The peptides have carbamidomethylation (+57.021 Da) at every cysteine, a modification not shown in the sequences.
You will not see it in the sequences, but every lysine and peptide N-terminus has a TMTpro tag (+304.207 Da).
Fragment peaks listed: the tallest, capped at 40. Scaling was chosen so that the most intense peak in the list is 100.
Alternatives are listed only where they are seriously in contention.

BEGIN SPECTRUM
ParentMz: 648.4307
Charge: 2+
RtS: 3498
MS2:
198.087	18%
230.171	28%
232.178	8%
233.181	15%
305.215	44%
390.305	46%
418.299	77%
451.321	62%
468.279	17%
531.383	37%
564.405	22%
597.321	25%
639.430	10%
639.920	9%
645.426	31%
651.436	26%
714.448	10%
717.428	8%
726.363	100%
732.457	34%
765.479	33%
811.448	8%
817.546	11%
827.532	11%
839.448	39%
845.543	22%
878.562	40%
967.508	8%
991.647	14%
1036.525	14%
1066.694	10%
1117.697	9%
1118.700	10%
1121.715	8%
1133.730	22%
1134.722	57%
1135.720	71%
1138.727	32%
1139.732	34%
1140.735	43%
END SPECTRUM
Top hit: LIGGSIK, leaning
Measured neutral mass: 1294.847 Da
What each peak is:
intact tag	305.215
a1	390.305
b1	418.299
y1	451.321
b2	531.383
y2	564.405
precursor-H2O++	639.430
precursor-NH3++	639.920
b4	645.426
y3	651.436
b5-H2O	714.448
b5	732.457
y5	765.479
a6	817.546
b6-H2O	827.532
b6	845.543
y6	878.562

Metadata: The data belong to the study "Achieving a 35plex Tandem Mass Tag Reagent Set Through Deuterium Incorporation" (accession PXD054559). Organism of origin: Homo sapiens. Proteolytic enzyme: trypsin. Fragmentation was done with HCD.